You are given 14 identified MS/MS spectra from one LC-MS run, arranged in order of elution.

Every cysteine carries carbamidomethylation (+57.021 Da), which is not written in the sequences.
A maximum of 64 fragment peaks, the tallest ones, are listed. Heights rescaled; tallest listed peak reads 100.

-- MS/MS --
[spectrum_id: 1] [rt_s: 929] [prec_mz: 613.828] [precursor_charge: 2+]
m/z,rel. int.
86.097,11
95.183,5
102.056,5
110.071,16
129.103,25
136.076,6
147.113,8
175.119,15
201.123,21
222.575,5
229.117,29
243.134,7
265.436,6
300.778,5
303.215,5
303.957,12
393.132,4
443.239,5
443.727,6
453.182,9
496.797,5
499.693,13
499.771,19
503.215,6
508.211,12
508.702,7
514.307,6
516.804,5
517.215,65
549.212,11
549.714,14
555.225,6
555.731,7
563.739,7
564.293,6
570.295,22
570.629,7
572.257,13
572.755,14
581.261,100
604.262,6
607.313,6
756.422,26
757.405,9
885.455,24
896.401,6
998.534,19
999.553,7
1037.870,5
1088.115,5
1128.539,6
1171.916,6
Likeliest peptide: VELEGGQGPGKR
Match probability: 0.99
Fragment annotation: b2 229.117, y8 756.422, y9 885.455, a2 201.123, y10 998.534, y10²⁺ 499.771, y1 175.119, imm(L/I) 86.097, y11²⁺ 564.293, y5 514.307, y2 303.215, imm(E) 102.056, y9²⁺ 443.239

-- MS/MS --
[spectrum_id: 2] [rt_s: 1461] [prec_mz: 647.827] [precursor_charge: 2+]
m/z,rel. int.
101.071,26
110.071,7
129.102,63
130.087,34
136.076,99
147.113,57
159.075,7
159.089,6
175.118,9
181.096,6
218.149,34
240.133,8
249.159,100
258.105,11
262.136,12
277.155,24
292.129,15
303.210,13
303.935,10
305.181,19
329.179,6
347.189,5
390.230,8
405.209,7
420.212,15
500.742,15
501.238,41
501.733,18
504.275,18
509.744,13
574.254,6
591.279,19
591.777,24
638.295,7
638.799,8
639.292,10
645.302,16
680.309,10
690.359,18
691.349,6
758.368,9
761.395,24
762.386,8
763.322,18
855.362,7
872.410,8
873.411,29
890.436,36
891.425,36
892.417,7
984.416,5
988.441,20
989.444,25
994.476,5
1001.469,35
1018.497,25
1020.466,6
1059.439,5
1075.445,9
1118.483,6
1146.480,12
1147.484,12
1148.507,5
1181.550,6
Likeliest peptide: LYQEAWNKDK
Match probability: 0.99
Fragment annotation: a2 249.159, imm(Y) 136.076, y1-H2O 129.102, y1 147.113, y8-NH3²⁺ 501.238, y7 890.436, y8-NH3 1001.469, y1-NH3 130.087, y7-NH3 873.411, imm(Q) 101.071, y8 1018.497, y6 761.395, b2 277.155, y9²⁺ iso1 591.777, y9²⁺ 591.279, y5 690.359, y4 504.275, internal-YQ 292.129, y8-H2O²⁺ 500.742, y8²⁺ 509.744, y2 262.136, internal-QE 258.105, y3 390.230, y7-H2O 872.410, b3 405.209, imm(W) 159.089, y9 1181.550

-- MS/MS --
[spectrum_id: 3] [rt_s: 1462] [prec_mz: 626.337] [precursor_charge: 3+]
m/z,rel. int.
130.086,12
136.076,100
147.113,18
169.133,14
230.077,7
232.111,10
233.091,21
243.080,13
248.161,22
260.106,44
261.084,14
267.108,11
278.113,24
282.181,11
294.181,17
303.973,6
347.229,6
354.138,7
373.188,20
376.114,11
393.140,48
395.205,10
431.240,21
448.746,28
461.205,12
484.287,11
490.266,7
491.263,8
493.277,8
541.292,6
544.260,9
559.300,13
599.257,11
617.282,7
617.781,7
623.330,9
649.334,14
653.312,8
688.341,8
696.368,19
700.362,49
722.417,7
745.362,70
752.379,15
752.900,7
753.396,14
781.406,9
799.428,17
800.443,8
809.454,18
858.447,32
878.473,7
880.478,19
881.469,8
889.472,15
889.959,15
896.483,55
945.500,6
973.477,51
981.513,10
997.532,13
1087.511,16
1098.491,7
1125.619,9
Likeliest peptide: VCLLHEKTPVSEHVTK
Match probability: 0.99
Fragment annotation: y8 896.483, y6 700.362, b2 260.106, y8²⁺ 448.746, y2 248.161, b3 373.188, y12²⁺ 696.368, b7 880.478, y14²⁺ 809.454, y1 147.113, y7 799.428, b6 752.379, y15²⁺ 889.472, internal-PVSEHV 649.334, y9 997.532, y1-NH3 130.086, internal-HE 267.108, y4 484.287, internal-HEK 395.205, a2 232.111, b8 981.513, b5 623.330, y10 1125.619, y14-H2O²⁺ 800.443, b8²⁺ 491.263, internal-LLHE 493.277, internal-SEH 354.138, y8-H2O 878.473, y9-H2O²⁺ 490.266, y3 347.229

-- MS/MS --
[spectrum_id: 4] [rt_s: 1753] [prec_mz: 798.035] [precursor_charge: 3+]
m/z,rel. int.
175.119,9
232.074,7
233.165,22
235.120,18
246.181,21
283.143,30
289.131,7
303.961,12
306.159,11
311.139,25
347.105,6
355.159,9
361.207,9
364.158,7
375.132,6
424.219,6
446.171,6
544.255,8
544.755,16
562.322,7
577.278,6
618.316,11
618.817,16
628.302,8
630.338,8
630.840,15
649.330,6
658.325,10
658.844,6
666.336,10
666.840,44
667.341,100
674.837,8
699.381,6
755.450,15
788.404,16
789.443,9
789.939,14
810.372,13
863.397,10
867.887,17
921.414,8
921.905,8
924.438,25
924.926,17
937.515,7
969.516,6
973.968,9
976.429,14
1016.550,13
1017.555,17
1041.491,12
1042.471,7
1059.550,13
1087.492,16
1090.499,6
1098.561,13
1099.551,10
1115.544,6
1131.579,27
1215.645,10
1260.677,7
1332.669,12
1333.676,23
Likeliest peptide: VDCAVLDCEDGVAENKKNEAR
Match probability: 0.90
Fragment annotation: y16²⁺ 924.438, y15²⁺ 867.887, y9 1059.550, y14²⁺ 810.372, y11 1215.645, b6 658.325, y1 175.119, y17²⁺ 973.968, b4 446.171, b3 375.132

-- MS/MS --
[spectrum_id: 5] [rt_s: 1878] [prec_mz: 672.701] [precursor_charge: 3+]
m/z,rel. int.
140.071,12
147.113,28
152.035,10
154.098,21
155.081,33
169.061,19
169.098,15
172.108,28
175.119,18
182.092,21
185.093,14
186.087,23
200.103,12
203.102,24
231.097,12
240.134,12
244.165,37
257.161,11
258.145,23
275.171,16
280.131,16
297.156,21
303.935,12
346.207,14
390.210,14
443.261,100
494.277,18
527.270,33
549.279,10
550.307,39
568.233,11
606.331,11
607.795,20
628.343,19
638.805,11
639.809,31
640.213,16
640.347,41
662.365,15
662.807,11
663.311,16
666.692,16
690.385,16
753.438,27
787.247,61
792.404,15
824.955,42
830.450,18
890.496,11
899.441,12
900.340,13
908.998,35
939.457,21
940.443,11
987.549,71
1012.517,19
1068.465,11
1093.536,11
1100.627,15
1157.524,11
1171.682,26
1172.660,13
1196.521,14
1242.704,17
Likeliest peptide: QAPAPTAHAALPHLLHASGR
Match probability: 0.99
Fragment annotation: y9 987.549, y16²⁺ 824.955, y6 640.347, y18²⁺ 908.998, y5 527.270, a2 172.108, y7 753.438, y11 1171.682, b2-H2O 182.092, b3 297.156, b11-NH3 1012.517, y9²⁺ 494.277, y1 175.119, y12 1242.704, b3-NH3 280.131, y13²⁺ 690.385, precursor-H2O³⁺ 666.692, y10 1100.627, y4 390.210, b2 200.103, internal-APA 240.134, b10-NH3 899.441, y18³⁺ 606.331, y8 890.496, internal-PTAHAA 549.279

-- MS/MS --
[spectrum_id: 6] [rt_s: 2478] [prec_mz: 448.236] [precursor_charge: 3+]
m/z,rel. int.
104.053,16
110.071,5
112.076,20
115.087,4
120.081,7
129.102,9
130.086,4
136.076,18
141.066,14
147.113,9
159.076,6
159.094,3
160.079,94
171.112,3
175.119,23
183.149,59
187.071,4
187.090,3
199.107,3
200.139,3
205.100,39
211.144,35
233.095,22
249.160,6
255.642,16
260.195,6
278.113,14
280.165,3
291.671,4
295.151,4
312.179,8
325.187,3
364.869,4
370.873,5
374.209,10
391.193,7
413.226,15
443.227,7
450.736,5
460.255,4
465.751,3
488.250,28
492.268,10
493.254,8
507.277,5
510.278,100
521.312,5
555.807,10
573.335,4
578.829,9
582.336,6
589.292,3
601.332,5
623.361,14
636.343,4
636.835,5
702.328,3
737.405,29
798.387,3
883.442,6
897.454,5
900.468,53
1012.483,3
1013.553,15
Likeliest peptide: MTPLYNLPTHR
Match probability: 0.99
Fragment annotation: y4 510.278, internal-PL-CO 183.149, y7 900.468, a2 205.100, internal-PL 211.144, y6 737.405, internal-PLYN 488.250, y1 175.119, b2 233.095, imm(Y) 136.076, imm(M) 104.053, y4²⁺ 255.642, y8 1013.553, y3 413.226, y5 623.361, internal-YN 278.113, y9²⁺ 555.807, internal-PLY 374.209, y4-H2O 492.268, y2 312.179, y4-NH3 493.254, b4 443.227, y7-NH3 883.442, y9³⁺ 370.873, y7²⁺ 450.736, imm(H) 110.071, y8²⁺ 507.277, internal-PLYNL 601.332, y2-NH3 295.151, internal-TP-CO 171.112, internal-NLP 325.187, b6-H2O 702.328, internal-TP 199.107

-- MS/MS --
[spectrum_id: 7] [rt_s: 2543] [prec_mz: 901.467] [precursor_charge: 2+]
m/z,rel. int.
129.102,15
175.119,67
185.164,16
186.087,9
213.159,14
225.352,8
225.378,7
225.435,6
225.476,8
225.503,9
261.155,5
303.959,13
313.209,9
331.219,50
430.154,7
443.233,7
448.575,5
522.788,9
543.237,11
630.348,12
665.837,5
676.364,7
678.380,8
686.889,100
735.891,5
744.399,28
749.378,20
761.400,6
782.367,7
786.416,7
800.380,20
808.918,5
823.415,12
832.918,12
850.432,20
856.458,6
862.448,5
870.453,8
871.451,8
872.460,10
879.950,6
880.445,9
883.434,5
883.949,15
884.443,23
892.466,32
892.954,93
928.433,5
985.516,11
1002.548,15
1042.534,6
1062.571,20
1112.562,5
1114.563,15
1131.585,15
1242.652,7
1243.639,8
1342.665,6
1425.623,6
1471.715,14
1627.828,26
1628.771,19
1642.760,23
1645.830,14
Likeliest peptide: GQEDLKEQLAMVERR
Match probability: 0.99
Fragment annotation: y11²⁺ 686.889, precursor-NH3²⁺ 892.954, y1 175.119, y2 331.219, precursor-H2O²⁺ 892.466, y12²⁺ 744.399, b14 1627.828, b7 800.380, y9-NH3 1114.563, y8 1002.548, y9 1131.585, b13 1471.715, y10²⁺ 630.348, y8-NH3 985.516, b5 543.237, b2 186.087, y2-H2O 313.209, y11-NH3²⁺ 678.380, y10-NH3 1242.652, b7-H2O 782.367, b4 430.154, y3-NH3 443.233, y6 761.400, b12 1342.665, b8 928.433, y12-NH3²⁺ 735.891, b10 1112.562, y13²⁺ 808.918

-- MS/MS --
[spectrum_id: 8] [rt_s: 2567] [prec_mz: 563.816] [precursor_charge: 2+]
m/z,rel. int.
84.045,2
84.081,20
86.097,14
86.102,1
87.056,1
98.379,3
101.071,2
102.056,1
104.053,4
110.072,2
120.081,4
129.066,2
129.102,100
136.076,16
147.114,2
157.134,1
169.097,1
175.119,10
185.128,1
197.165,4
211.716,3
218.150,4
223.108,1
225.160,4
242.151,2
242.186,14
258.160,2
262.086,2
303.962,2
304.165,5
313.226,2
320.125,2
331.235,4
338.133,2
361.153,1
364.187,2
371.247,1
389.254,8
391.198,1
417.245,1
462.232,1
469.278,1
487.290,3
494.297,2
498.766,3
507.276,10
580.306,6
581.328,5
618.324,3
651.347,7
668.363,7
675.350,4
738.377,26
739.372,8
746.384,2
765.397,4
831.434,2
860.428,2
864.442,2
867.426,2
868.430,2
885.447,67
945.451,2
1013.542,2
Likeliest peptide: LKFSAYLER
Match probability: 0.99
Fragment annotation: y7 885.447, y6 738.377, imm(K-NH3) 84.081, imm(Y) 136.076, b2 242.186, imm(L/I) 86.097, y1 175.119, y8²⁺ 507.276, b3 389.254, y5 651.347, y4 580.306, y2 304.165, imm(F) 120.081, b2-NH3 225.160, y8-NH3²⁺ 498.766, y8 1013.542, imm(E-H2O) 84.045, y3 417.245, b3-H2O 371.247, imm(E) 102.056
Further peaks fit a co-eluting peptide: KALSSMGANYSSYLAK/3 at m/z 564.28, with y1 147.114, y2 218.150, b3 313.226, y3 331.235, b5 487.290, y4 494.297, y5 581.328, b6 618.324, y6 668.363, b7 675.350, b8 746.384, b9 860.428

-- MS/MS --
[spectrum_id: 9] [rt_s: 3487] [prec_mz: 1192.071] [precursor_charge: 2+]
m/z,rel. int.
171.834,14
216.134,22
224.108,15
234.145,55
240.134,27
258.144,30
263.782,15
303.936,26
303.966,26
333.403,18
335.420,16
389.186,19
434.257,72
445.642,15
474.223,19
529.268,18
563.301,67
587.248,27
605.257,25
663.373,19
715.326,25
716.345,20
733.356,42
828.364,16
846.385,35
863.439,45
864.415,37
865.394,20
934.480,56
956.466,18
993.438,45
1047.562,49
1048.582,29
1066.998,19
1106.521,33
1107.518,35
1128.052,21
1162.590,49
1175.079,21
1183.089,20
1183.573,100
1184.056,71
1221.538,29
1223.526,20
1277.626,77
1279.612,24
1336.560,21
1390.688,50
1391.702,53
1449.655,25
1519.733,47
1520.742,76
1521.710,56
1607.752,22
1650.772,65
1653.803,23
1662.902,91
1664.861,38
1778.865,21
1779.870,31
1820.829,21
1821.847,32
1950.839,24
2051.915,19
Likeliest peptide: EKSEMKMEIDDLASNVETVSK
Match probability: 0.99
Fragment annotation: precursor-NH3²⁺ 1183.573, y12 1277.626, y14 iso1 1520.742, y4 434.257, y5 563.301, y15 1650.772, y9 934.480, y2 234.145, y13 iso1 1391.702, y13 1390.688, y11 1162.590, y10 1047.562, y14 1519.733, b8 993.438, y8 863.439, b6 733.356, b7-H2O 846.385, b9 iso1 1107.518, b9 1106.521, b16 iso1 1821.847, y16 iso1 1779.870, b2 258.144, b10 1221.538, b2-H2O 240.134, b5-H2O 587.248, b12 1449.655, b5 605.257, y2-H2O 216.134, b14 1607.752, b16 1820.829, b11 1336.560, y16 1778.865, precursor-H2O²⁺ 1183.089, b19-NH3²⁺ 1066.998, internal-EMK 389.186, b4 474.223

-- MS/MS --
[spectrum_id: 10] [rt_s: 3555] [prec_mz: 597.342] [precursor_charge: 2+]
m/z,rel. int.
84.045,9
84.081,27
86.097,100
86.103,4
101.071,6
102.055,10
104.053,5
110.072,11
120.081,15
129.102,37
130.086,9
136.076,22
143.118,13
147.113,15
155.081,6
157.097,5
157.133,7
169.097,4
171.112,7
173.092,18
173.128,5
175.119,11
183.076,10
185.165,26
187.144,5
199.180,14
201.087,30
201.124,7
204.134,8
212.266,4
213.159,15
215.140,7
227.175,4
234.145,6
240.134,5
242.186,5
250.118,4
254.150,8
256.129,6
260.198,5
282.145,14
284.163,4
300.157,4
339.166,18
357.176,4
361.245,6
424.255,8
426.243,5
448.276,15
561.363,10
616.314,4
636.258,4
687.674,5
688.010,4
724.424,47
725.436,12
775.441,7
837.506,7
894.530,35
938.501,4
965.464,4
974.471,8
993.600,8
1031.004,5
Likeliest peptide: EAVGIYISTLK
Match probability: 0.99
Fragment annotation: imm(L/I) 86.097, y6 724.424, y1-H2O 129.102, y8 894.530, b2 201.087, imm(K-NH3) 84.081, imm(Y) 136.076, b4-H2O 339.166, a2 173.092, y4 448.276, y1 147.113, b3-H2O 282.145, internal-AV-CO 143.118, b2-H2O 183.076, y5 561.363, a1 102.055, imm(E-H2O) 84.045, y1-NH3 130.086, y9 993.600, internal-TL 215.140, internal-AV 171.112, y7 837.506, internal-IS 201.124, y3 361.245, y2-H2O 242.186, internal-VG 157.097, internal-TL-CO 187.144, y2 260.198, internal-IS-CO 173.128, b3 300.157, b4 357.176

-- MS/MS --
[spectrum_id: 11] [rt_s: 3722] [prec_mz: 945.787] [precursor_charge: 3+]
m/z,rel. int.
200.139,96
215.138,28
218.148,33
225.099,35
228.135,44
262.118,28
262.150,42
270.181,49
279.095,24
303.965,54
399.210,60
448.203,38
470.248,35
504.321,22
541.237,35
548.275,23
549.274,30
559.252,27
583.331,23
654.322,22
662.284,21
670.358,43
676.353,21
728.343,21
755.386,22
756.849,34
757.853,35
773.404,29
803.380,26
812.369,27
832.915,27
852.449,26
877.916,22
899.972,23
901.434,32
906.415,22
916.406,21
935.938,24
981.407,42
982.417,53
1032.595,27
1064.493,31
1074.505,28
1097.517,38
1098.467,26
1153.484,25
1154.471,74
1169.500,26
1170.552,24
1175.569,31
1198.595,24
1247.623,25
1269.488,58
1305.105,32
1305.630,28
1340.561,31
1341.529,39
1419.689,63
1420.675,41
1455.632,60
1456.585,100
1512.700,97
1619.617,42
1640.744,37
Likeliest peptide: QVFNSLTEYIQGPCTGNQQSLAHSR
Match probability: 0.90
Fragment annotation: y14 1512.700, a2 200.139, y3 399.210, b2 228.135, y6 670.358, y2 262.150, y15 1640.744, y4 470.248, y14²⁺ 756.849, b8-H2O 901.434, b9-H2O 1064.493, y10²⁺ 549.274, y15-NH3²⁺ 812.369, b5-NH3 559.252, y11 1198.595, y5 583.331, y13²⁺ 728.343

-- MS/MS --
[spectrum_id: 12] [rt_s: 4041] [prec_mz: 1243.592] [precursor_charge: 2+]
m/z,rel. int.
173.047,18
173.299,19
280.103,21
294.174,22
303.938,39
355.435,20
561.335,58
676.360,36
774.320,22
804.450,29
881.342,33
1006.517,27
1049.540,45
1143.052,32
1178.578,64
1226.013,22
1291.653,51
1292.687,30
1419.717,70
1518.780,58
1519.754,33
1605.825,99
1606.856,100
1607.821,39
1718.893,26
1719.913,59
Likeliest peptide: SDSGEYELSVQIENMKDTATIR
Match probability: 0.90
Fragment annotation: y14 1605.825, y12 1419.717, y10 1178.578, y13 1518.780, y5 561.335, y11 1291.653, y9 1049.540, y6 676.360, b8 881.342, y7 804.450, y15 1718.893

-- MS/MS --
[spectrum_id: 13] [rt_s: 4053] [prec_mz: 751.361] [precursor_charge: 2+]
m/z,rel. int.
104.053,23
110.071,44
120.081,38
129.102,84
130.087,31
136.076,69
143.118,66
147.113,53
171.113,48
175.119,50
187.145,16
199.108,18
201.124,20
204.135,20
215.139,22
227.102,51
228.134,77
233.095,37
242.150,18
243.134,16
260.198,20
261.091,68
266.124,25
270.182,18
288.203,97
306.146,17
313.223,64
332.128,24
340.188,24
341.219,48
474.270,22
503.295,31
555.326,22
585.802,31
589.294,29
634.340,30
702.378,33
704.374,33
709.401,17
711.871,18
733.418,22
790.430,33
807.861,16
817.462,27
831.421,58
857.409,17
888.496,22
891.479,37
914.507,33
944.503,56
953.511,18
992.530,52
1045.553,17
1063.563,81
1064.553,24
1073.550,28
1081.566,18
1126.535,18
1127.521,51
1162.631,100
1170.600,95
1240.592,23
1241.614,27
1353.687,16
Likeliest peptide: MEAPEIELDADLR
Match probability: 0.99
Fragment annotation: y2 288.203, y10 1170.600, b2 261.091, y7 831.421, y8 944.503, y1 175.119, a2 233.095, y6 702.378, y10²⁺ 585.802, y5 589.294, y9 1073.550, internal-PEI 340.188, b3 332.128, imm(M) 104.053, y4 474.270
Further peaks fit a co-eluting peptide: AVGIVATTGVSTEIGK/2 at m/z 751.93, with y1 147.113, b2 171.113, y2 204.135, b3 228.134, b4 341.219, y6 634.340, y8 790.430, y9 891.479, y10 992.530, y11 1063.563, y12 1162.631

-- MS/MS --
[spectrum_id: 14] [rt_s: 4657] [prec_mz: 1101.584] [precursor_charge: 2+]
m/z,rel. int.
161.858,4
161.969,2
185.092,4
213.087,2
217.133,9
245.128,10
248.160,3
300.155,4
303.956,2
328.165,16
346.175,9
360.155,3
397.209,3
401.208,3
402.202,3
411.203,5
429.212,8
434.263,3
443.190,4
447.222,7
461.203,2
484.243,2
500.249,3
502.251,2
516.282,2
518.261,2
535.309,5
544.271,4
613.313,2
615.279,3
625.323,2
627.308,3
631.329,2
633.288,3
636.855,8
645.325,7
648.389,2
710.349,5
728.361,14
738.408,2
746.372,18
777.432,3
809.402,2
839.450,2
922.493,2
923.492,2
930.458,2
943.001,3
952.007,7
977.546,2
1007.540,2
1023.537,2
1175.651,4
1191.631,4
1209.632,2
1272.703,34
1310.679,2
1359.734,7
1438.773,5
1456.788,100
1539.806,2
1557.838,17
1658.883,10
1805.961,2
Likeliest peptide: ALDPFTTPSPPTSLEITSVTK
Match probability: 0.99
Fragment annotation: y14 1456.788, y12 1272.703, b7 746.372, y15 1557.838, internal-PFT-H2O 328.165, b7-H2O 728.361, internal-PF 245.128, y16 1658.883, internal-PF-CO 217.133, internal-PFT 346.175, y12²⁺ 636.855, y18²⁺ 952.007, y13 1359.734, b6 645.325, internal-PFTT 447.222, y14-H2O 1438.773, y5 535.309, internal-PS 185.092, b3 300.155, b5 544.271, y11 1175.651, b6-H2O 627.308, y2 248.160, y18-H2O²⁺ 943.001, b4 397.209, y7 777.432, internal-DPF 360.155, y4 434.263, internal-DPFT 461.203, y9 977.546, y6 648.389, a5 516.282, y17 1805.961, internal-PPTSLE 625.323, b9 930.458, internal-DP 213.087

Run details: organism=Mus musculus. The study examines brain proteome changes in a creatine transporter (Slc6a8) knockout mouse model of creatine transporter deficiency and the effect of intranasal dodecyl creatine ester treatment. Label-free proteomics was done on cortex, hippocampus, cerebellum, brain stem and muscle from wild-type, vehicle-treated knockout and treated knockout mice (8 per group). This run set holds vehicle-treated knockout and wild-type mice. The enzyme used for digestion was trypsin. Which instrument and fragmentation? Q Exactive HF and HCD.